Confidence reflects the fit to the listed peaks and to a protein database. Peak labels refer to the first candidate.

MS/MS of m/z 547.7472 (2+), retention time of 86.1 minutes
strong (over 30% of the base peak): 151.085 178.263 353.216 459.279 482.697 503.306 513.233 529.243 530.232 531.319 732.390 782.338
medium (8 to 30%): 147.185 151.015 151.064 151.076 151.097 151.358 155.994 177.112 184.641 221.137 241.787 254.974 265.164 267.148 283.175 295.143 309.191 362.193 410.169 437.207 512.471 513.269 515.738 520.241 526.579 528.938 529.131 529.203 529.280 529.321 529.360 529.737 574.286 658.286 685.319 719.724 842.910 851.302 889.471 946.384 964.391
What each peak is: 437.207 is y4 | 685.319 is y6 | 295.143 is b2 | 410.169 is b3 | 658.286 is b5 | 520.241 is y5-H2O | 782.338 is y7-H2O | 267.148 is a2
Candidate: FFDFTGM[+15.9949]TL [90%]
Mods: oxidation on M7; Elemental formula: C52H71N9O15S; Precursor mass error: +0.7 ppm; Explained intensity: 15%; Bonds covered: 3 of 8; Protein: PH and SEC7 domain-containing protein 3 (PSD3, Q9NYI0); Residues: 624-632; Taxon: Homo sapiens; Observed mass: 1093.480 Da; Order not shown by the fragments: F4-T5, G6-L9

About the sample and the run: In terms of species, the sample is from Homo sapiens. Sample conditions: material: brain tumor tissue; clinical group: medulloblastoma; extract: HLA class I immunoprecipitation (W6/32). The peptides were analyzed without enzymatic digestion. Instrument = Orbitrap Fusion Lumos; fragmentation = CID.